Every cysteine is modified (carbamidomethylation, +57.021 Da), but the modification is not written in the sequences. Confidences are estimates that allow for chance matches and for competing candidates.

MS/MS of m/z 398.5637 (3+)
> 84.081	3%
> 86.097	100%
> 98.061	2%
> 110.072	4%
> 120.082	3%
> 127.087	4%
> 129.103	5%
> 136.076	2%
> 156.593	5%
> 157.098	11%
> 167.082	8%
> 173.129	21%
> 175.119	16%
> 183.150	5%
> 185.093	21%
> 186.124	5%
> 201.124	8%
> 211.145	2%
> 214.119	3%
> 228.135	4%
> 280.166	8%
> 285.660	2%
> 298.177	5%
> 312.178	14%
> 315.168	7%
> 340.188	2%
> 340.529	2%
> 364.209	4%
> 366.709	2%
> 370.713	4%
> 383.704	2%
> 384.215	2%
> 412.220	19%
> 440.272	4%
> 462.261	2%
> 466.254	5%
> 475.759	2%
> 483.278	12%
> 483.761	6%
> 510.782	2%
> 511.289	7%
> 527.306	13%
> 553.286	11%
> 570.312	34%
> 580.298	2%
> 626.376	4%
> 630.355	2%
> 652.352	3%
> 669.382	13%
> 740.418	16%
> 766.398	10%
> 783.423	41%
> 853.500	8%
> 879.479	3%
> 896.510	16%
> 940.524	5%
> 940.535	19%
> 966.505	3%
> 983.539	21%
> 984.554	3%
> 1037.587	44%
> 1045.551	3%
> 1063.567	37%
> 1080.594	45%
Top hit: IPSINVSK[+43.0058]HR
Estimated confidence: 0.90
PTMs: carbamylation on K8
Elemental formula: C51H88N18O15
Theoretical neutral mass: 1192.6677 Da
Precursor mass error: +1.4 ppm
Cleavages seen: 9 of 9
Measured neutral mass: 1192.669 Da
Ion assignments: [(86.097, "imm L/I"), (110.072, "imm H"), (156.593, "y2++"), (157.098, "internal PS-CO"), (167.082, "internal PS-H2O"), (173.129, "internal SI-CO"), (175.119, "y1"), (183.150, "a2"), (185.093, "internal PS"), (186.124, "internal NV-CO"), (201.124, "internal SI"), (211.145, "b2"), (214.119, "internal NV"), (228.135, "internal IN"), (280.166, "b3-H2O"), (285.660, "y4++"), (298.177, "b3"), (312.178, "y2"), (315.168, "internal SIN"), (383.704, "y6-NH3++"), (412.220, "internal PSIN"), (466.254, "y3-NH3"), (483.278, "y3"), (483.761, "y8-NH3++"), (511.289, "internal PSINV"), (553.286, "y4-NH3"), (570.312, "y4"), (652.352, "y5-NH3"), (669.382, "y5"), (766.398, "y6-NH3"), (783.423, "y6"), (879.479, "y7-NH3"), (896.510, "y7"), (966.505, "y8-NH3"), (983.539, "y8"), (1063.567, "y9-NH3"), (1080.594, "y9")]

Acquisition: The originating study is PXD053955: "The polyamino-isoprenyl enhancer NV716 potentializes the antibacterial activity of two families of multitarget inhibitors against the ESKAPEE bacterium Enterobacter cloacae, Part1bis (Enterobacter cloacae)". The sample under study is from Enterobacter cloacae. Experimental condition: strain: ATCC 23355; material: cell lysate; extract: streptavidin enrichment of click-labelled proteins. Enzyme: trypsin. Instrument used: Q Exactive Plus. Processing: isotope clusters collapsed and converted to charge 1; other peaks left as measured.